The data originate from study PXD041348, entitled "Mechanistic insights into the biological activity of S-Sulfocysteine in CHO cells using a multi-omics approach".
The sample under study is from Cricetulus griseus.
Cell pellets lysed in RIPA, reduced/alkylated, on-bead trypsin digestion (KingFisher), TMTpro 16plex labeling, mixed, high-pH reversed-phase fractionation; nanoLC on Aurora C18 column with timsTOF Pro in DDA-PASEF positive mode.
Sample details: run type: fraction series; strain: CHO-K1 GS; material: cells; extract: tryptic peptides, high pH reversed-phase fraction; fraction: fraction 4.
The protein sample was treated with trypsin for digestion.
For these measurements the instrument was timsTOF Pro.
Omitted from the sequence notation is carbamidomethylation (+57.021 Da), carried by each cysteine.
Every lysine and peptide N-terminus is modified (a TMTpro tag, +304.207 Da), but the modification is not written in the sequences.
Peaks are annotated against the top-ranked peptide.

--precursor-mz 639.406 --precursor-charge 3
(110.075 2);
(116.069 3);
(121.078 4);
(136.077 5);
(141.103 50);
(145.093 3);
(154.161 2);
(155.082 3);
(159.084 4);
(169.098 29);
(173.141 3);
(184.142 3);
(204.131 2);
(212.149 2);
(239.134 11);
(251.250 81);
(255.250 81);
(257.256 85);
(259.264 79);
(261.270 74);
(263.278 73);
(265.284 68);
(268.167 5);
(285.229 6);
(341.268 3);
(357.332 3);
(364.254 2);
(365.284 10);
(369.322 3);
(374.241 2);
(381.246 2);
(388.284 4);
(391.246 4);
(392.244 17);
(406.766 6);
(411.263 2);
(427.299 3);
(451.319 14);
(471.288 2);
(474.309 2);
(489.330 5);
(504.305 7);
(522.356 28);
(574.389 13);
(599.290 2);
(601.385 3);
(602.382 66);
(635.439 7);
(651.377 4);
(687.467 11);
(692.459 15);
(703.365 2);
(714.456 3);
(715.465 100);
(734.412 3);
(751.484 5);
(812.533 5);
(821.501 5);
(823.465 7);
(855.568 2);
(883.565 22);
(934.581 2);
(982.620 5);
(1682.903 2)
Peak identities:
- 451.319: y1+
- 522.356: y2+
- 635.439: y3+
- 692.459: y4+
- 821.501: y5+
- 934.581: y6+
- 601.385: y9++
- 714.456: y11++
- 392.244: b1+
- 602.382: b3+
- 715.465: b4+
- 883.565: b6+
- 982.620: b7+
- 471.288: b2-H2O+
- 364.254: a1+
- 574.389: a3+
- 687.467: a4+
- 268.167: PAV internal
- 381.246: LPAV internal
Suggested sequence: SPLLPAVLEGLAK
Estimated confidence: confident, 99%
Mods: only the fixed ones
Matched intensity: 30%
Bonds covered: 11 of 12
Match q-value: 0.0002
Residues the ladder does not order: P5-A6